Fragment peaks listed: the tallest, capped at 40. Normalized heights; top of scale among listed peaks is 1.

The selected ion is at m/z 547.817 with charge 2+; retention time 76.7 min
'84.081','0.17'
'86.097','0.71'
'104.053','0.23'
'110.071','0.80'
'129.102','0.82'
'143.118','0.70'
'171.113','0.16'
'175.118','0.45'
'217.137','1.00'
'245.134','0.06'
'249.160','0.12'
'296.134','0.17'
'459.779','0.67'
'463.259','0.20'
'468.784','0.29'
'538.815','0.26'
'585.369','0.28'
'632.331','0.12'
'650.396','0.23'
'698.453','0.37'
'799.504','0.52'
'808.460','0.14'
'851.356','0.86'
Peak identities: 110.07: immonium H; 86.10: immonium L/I; 459.78: y8-H2O++; 799.50: y7; 175.12: y1; 698.45: y6; 468.78: y8++; 585.37: y5; 538.82: parent-H2O++; 296.13: b3
Sequences that fit:
- SAHTLVLPTR: high, 99%
Molecular formula: C48H83N15O14
Calculated mass: 1093.6244 Da
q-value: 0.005
From protein: Mannosyltransferase (PP_1780, Q88LZ6)
Species: Pseudomonas putida
Observed mass: 1093.619 Da
Residues whose order the peaks leave open: S1-A2, V6-T9

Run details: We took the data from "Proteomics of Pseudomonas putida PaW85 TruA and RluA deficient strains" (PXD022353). The sample originates from Pseudomonas putida KT2440. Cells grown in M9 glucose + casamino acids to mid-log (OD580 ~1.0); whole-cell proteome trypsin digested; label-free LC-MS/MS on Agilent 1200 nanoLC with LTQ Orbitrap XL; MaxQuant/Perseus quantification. Sample conditions: strain: PaW85 (KT2440 isogenic); material: whole cells; genotype: wild type; medium: M9 glucose + casamino acids; time: mid-log phase. Digestion was done with trypsin. Data acquired on LTQ Orbitrap XL.